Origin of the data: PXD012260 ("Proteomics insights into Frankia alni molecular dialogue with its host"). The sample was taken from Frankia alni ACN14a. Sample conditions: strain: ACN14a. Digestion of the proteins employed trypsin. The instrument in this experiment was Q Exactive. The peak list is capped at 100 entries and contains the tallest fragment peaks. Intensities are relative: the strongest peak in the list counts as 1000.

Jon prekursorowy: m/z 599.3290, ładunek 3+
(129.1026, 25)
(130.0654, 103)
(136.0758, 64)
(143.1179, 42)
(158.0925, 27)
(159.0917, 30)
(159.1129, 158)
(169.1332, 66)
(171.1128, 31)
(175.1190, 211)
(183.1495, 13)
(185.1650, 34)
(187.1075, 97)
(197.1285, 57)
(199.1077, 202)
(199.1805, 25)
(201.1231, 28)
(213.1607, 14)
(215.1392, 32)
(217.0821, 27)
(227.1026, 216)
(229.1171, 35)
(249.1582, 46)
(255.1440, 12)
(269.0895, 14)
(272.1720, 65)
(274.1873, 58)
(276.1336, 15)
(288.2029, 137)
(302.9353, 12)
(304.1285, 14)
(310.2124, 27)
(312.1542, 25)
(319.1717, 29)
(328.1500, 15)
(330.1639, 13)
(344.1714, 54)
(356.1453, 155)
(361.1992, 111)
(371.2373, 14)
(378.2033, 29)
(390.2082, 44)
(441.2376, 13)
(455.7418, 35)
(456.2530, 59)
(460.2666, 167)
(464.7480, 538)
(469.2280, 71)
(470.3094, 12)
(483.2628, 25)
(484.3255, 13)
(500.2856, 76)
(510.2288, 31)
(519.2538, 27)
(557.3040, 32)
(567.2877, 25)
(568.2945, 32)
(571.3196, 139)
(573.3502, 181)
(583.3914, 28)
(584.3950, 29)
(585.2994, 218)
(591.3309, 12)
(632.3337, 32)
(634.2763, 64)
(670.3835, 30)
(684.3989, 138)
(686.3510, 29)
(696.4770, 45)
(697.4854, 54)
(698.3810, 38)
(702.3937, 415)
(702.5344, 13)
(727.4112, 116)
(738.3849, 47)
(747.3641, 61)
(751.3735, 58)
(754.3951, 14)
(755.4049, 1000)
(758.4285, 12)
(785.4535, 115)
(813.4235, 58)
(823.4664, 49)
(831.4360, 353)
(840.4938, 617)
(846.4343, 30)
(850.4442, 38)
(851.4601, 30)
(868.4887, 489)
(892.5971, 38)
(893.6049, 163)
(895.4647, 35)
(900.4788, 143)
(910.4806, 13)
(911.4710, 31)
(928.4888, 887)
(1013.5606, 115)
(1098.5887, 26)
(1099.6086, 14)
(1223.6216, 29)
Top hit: RLGEELGLPEEIVWR
Assignment confidence: 0.99
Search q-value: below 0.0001
Organism: Frankia alni
What each peak is: 175.12 is y1, 361.20 is y2, 460.27 is y3, 573.35 is y4, 702.39 is y5, 831.44 is y6, 928.49 is y7, 464.75 is y7++, 1098.59 is y9, 456.25 is b4, 585.30 is b5, 698.38 is b6, 755.40 is b7, 378.20 is b7++, 868.49 is b8, 1223.62 is b11, 158.09 is y1-NH3, 344.17 is y2-NH3, 813.42 is y6-H2O, 910.48 is y7-H2O, 455.74 is y7-H2O++, 567.29 is b5-H2O, 738.38 is b7-NH3, 851.46 is b8-NH3, 557.30 is a5, 670.38 is a6, 727.41 is a7, 840.49 is a8, 143.12 is internal-LG-CO, 171.11 is internal-LG, 185.17 is internal-IV-CO, 199.11 is internal-PE-CO, 213.16 is internal-IV, 227.10 is internal-PE, 356.15 is internal-PEE, 469.23 is internal-LPEE, 568.29 is internal-PEEIV, 159.09 is immonium W